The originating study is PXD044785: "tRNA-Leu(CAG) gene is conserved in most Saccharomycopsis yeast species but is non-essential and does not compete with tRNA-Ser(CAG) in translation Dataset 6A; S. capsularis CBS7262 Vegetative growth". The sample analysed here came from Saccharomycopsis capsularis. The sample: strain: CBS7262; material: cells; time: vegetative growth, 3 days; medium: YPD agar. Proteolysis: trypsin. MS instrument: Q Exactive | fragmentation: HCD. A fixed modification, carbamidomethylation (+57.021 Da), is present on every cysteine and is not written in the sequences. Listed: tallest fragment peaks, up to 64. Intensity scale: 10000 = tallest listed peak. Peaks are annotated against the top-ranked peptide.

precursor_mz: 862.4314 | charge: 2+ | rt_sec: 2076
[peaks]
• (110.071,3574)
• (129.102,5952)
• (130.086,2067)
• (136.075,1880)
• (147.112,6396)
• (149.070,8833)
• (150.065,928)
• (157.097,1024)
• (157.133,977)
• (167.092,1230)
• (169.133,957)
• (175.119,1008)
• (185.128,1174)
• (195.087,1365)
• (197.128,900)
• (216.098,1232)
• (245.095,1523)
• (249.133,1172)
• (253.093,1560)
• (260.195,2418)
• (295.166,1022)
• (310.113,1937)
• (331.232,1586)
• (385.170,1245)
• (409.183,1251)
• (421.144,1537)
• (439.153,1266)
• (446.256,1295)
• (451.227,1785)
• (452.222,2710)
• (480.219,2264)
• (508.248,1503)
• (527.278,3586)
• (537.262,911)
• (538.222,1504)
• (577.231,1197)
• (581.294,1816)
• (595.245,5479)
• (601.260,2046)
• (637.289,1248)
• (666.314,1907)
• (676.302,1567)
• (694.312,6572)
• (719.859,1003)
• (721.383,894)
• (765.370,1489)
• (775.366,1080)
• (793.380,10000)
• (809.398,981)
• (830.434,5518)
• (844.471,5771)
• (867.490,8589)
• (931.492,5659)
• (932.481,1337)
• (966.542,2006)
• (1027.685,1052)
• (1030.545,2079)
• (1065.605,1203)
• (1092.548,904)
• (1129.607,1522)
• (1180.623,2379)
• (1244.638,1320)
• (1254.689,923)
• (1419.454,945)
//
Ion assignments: immonium H at 110.071 | a2 at 129.102 | b2 at 157.097 | int. GHD at 310.113 | int. GHDV at 409.183 | int. EGHD at 439.153 | y4 at 446.256 | int. HDVV at 451.227 | a5 at 452.222 | b5 at 480.219 | b6-H2O at 577.231 | b6 at 595.245 | a7 at 666.314 | b7-H2O at 676.302 | b7 at 694.312 | y13²⁺ at 719.859 | b8-H2O at 775.366 | b8 at 793.380 | p-CH4SO²⁺ at 830.434 | y8-CH4SO at 867.490 | y8 at 931.492 | y9 at 1030.545 | y10 at 1129.607 | y11 at 1244.638
Sequence: GVEGHDVVPM(+15.99)LQKALD
Confidence: 85%
PTMs: oxidation on M10
Molecular formula: C74H122N20O25S
Monoisotopic mass: 1722.8611 Da
Explained intensity: 51%
Backbone bonds with an ion: 7 of 15
Protein match: Phosphotransferase (DASC09_051840, A0AAV5QTM5)
Neutral mass: 1722.848 Da
Termini: one end was not made by the enzyme
Residues the ladder does not order: G1-V2, G4-H5, P9-Q12, K13-D16